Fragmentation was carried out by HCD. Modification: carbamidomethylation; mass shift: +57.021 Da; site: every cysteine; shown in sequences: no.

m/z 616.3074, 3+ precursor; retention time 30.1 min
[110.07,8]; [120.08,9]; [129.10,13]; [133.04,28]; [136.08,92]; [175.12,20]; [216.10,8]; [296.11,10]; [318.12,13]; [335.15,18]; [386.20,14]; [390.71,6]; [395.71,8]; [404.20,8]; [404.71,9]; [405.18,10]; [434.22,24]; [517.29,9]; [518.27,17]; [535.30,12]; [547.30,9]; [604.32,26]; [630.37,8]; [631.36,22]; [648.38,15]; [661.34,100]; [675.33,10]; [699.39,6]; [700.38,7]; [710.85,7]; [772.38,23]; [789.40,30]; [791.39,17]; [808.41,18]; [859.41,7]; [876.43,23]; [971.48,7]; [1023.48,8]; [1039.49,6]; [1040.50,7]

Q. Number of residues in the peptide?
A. The peptide has 16 residues.

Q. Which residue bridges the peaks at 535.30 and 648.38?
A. A gap of 113.08 fits leucine or isoleucine (L/I), residue mass 113.08.

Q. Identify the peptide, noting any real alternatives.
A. QGVHLICYSQGGLVCR [99%]

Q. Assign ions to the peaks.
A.
| m/z | ion |
|---|---|
| 175.12 | y1 |
| 335.15 | y2 |
| 434.22 | y3 |
| 547.30 | y4 |
| 604.32 | y5 |
| 661.34 | y6 |
| 789.40 | y7 |
| 876.43 | y8 |
| 1039.49 | y9 |
| 535.30 | b5 |
| 648.38 | b6 |
| 808.41 | b7 |
| 404.71 | b7^2 |
| 971.48 | b8 |
| 318.12 | y2-17 |
| 772.38 | y7-17 |
| 859.41 | y8-17 |
| 404.20 | b4-18 |
| 405.18 | b4-17 |
| 517.29 | b5-18 |
| 518.27 | b5-17 |
| 630.37 | b6-18 |
| 631.36 | b6-17 |
| 791.39 | b7-17 |
| 395.71 | b7-18^2 |
| 1040.50 | b9-18 |
| 216.10 | int SQ |
| 110.07 | imm(H) |
| 133.04 | imm(C(cam)) |
| 136.08 | imm(Y) |

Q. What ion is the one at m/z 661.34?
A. m/z 661.34: y6, the last 6 residues (GGLVCR), charge 1+.